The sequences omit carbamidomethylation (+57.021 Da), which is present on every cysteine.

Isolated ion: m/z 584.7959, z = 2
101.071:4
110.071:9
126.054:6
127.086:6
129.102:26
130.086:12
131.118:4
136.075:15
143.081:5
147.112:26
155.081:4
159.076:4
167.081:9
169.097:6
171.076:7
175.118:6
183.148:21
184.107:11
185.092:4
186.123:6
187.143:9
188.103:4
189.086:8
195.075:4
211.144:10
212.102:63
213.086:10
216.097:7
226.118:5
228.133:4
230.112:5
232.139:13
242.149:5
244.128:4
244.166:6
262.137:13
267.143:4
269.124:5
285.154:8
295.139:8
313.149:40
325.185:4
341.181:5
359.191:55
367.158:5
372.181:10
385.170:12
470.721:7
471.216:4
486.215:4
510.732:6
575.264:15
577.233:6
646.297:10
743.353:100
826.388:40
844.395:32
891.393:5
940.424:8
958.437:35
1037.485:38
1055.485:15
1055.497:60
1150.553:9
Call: IPNTPASEPDK - 0.99
Modified residues: none
Molecular formula: C50H81N13O19
Theoretical neutral mass: 1167.5772 Da
Mass error: +0.1 ppm
Intensity explained: 77%
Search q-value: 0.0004
Order taken from the database: S7-E8
Labelled peaks: y1 147.112, y2 262.137, y3 359.191, y5 575.264, y6 646.297, y7 743.353, y7^2 372.181, y8 844.395, y9 958.437, y10 1055.497, b2 211.144, b3 325.185, y1-H2O 129.102, y1-NH3 130.086, y2-H2O 244.128, y3-H2O 341.181, y8-H2O 826.388, y9-H2O 940.424, y9-H2O^2 470.721, y9-NH3^2 471.216, y10-H2O 1037.485, a2 183.148, int(AS) 159.076, int(PA) 169.097, int(PN-CO) 184.107, int(PD-CO) 185.092, int(NT-CO) 188.103, int(PN) 212.102, int(PD) 213.086, int(NT) 216.097, int(PNT-H2O) 295.139, int(PNT) 313.149, int(PASE) 385.170

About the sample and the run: The peptides result from digestion with trypsin. Data acquired on Q Exactive. Multiply charged fragments may be listed at their singly charged m/z, since the data were charge-deconvoluted.